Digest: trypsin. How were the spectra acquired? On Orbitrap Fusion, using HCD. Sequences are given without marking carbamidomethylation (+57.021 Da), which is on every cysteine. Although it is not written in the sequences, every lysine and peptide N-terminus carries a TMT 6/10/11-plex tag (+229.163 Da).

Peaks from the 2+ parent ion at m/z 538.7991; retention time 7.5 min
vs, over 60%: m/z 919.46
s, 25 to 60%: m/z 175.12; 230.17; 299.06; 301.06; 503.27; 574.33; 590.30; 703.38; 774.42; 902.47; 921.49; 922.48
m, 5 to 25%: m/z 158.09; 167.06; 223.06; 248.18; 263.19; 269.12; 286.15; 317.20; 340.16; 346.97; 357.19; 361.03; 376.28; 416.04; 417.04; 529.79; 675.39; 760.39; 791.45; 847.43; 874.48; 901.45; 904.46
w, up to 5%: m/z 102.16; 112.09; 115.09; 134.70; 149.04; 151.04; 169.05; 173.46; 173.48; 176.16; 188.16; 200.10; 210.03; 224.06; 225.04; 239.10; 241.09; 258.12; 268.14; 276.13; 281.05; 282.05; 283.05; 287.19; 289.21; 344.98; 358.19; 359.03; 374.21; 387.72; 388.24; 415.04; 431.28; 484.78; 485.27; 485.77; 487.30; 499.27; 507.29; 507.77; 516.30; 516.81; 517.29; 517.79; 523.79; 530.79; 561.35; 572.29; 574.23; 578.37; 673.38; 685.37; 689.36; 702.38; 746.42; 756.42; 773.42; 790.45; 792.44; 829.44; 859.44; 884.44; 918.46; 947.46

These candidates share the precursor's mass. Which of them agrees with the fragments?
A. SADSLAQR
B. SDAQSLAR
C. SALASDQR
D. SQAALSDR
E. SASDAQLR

Option A: SADSLAQR. Matched ions (b and y): 13 for A, 6 for B, 7 for C, 5 for D and 8 for E.

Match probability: 99%
Interpreted peaks: 175.12 y1 | 374.21 y3 | 487.30 y4 | 574.33 y5 | 689.36 y6 | 760.39 y7 | 317.20 b1 | 388.24 b2 | 503.27 b3 | 590.30 b4 | 703.38 b5 | 774.42 b6 | 902.47 b7 | 158.09 y1-17 | 286.15 y2-17 | 357.19 y3-17 | 572.29 b4-18 | 685.37 b5-18 | 756.42 b6-18 | 289.21 a1 | 675.39 a5 | 874.48 a7 | 529.79 p-18^2 | 112.09 immonium R-17 | 230.17 intact tag